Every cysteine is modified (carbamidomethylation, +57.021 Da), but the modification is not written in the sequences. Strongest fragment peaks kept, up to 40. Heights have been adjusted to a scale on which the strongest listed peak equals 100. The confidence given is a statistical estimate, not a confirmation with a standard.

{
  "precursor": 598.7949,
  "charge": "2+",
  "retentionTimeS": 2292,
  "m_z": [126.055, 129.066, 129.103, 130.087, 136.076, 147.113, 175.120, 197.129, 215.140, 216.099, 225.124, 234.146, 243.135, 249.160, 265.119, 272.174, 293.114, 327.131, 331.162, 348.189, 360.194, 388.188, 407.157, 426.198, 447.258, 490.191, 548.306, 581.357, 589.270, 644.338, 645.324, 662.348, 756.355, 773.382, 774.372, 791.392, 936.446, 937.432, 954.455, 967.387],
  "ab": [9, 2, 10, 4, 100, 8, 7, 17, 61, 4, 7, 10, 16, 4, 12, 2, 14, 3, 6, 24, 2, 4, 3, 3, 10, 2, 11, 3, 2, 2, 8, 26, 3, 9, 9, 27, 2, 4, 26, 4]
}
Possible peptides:
1. ELYENTVNSK (near certain)
Modifications: none
Chemical formula: C51H81N13O20
Theoretical neutral mass: 1195.5721 Da
Precursor error: +2.6 ppm
Explained intensity: 85%
Bonds covered: 8 of 9
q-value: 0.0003
Neutral mass: 1195.575 Da
Interpreted peaks:
| m/z | ion |
|---|---|
| 136.076 | imm. Y |
| 215.140 | a2 |
| 791.392 | y7 |
| 954.455 | y8 |
| 662.348 | y6 |
| 348.189 | y3 |
| 243.135 | b2 |
| 293.114 | int YE |
| 265.119 | int YE-CO |
| 548.306 | y5 |
| 234.146 | y2 |
| 129.103 | y1-H2O |
| 447.258 | y4 |
| 773.382 | y7-H2O |
| 147.113 | y1 |
| 645.324 | y6-NH3 |
| 225.124 | b2-H2O |
| 331.162 | y3-NH3 |
| 388.188 | b3-H2O |
| 216.099 | int NT |
| 937.432 | y8-NH3 |
| 130.087 | y1-NH3 |
| 407.157 | int YEN |
| 644.338 | y6-H2O |
| 936.446 | y8-H2O |

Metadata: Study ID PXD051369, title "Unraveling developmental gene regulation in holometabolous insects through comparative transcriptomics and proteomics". The sample originates from Bombyx mori. Recorded for this sample: material: whole animal; time: pupa, day 3 post-pupation; stage: pupa. The peptides come from proteins digested with trypsin. Setup: Orbitrap Exploris 480, HCD.